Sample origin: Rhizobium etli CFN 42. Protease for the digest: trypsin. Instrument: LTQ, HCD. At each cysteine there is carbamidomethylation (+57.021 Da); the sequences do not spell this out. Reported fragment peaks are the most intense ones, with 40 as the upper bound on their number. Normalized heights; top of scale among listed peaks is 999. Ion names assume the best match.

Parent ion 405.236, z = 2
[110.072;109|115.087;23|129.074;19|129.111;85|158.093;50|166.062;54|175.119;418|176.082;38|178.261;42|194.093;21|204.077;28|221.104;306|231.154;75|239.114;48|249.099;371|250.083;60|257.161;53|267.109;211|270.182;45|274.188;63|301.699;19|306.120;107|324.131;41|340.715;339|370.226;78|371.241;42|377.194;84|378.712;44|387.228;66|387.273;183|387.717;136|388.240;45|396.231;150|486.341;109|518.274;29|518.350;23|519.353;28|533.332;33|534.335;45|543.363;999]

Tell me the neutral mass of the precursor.
Subtract 1.00728 from the m/z and multiply the result by 2: 808.457 Da.

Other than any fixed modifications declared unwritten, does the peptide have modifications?
None to report.

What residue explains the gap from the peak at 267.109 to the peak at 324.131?
With a residue mass of 57.021, glycine (G) matches the gap of 57.022.

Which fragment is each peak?
175.119 [y1], 274.188 [y2], 387.273 [y3], 486.341 [y4], 543.363 [y5], 340.715 [y6++], 267.109 [b2], 324.131 [b3], 158.093 [y1-NH3], 257.161 [y2-NH3], 249.099 [b2-H2O], 306.120 [b3-H2O], 518.274 [b5-H2O], 239.114 [a2], 396.231 [prec-H2O++], 270.182 [int GVL], 110.072 [imm(H)]

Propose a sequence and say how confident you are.
EHGVLVR
How sure: 99%